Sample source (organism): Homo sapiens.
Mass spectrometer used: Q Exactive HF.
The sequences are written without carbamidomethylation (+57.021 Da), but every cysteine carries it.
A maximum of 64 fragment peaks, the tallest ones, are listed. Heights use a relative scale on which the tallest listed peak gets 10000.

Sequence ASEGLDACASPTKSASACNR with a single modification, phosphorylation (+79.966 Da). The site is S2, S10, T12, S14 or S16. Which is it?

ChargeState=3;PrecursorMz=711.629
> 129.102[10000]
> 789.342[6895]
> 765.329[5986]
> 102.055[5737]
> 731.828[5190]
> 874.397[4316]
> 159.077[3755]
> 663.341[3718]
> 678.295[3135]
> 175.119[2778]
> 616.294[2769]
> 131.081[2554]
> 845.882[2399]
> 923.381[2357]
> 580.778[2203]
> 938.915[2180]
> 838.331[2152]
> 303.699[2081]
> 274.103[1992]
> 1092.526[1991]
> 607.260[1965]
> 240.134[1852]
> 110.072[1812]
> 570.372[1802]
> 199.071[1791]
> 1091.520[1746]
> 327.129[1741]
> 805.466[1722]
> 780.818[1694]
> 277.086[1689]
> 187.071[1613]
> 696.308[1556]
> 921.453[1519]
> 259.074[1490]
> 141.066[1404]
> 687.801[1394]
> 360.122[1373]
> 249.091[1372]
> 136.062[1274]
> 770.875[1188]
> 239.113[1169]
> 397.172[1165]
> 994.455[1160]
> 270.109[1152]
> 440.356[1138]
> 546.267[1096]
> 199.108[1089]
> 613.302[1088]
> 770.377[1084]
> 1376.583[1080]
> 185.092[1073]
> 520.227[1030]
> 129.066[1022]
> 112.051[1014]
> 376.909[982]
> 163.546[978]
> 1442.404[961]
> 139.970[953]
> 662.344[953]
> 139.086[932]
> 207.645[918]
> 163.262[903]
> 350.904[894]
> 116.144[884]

The site turns out to be S10: ASEGLDACAS[Phospho]PTKSASACNR. y10++ at 546.267, y9 at 994.455 and y10 at 1091.520 can be matched with the modification on S10, but not with it on T12. The observation of y7 at 765.329, y9 at 994.455 and y10 at 1091.520 is consistent with S10 and inconsistent with S14. Supporting ion data: y5 at 607.260, y6 at 678.295 and y7 at 765.329. Fit: S10, not S16.

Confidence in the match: 99%
What each peak is:
- imm E, 102.055
- a2, 131.081
- b2-H2O, 141.066
- b2, 159.077
- y1, 175.119
- int EG, 187.071
- int PT, 199.108
- b3-H2O, 270.109
- int SEG, 274.103
- b4-H2O, 327.129
- y4, 520.227
- y10++, 546.267
- y11-H3PO4++, 580.778
- y5, 607.260
- y12-H3PO4++, 616.294
- y6, 678.295
- y13-H3PO4++, 696.308
- y14-H3PO4++, 731.828
- y7, 765.329
- y14++, 780.818
- y15-H3PO4++, 789.342
- y15++, 838.331
- y16-H3PO4++, 845.882
- y17-H3PO4++, 874.397
- y17++, 923.381
- y18-H3PO4++, 938.915
- y9, 994.455
- y10, 1091.520
- y10 isotope, 1092.526